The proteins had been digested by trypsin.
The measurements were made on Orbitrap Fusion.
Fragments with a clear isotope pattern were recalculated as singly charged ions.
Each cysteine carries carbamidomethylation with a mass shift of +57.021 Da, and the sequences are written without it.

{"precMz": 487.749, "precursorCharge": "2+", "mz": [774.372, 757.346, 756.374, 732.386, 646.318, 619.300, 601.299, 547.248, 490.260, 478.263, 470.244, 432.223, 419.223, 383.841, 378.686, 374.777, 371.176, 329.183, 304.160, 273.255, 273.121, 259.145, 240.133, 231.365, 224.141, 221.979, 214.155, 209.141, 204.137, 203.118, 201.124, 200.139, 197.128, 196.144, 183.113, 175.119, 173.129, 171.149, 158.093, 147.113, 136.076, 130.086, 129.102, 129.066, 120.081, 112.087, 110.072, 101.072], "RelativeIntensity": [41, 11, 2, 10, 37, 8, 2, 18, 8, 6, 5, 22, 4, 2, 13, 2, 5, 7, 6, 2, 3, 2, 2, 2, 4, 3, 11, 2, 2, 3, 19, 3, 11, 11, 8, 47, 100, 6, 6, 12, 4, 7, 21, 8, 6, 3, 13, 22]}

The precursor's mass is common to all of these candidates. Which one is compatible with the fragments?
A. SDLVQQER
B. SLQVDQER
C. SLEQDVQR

The answer is B. Matched b and y ions per candidate: 3 for A, 8 for B and 4 for C.

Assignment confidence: 99%
Fragment assignments: 101.072 [imm(Q)]; 112.087 [imm(R-NH3)]; 158.093 [y1-NH3]; 173.129 [a2]; 175.119 [y1]; 183.113 [b2-H2O]; 201.124 [b2]; 304.160 [y2]; 329.183 [b3]; 378.686 [y6-H2O++]; 432.223 [y3]; 547.248 [y4]; 646.318 [y5]; 757.346 [y6-NH3]; 774.372 [y6]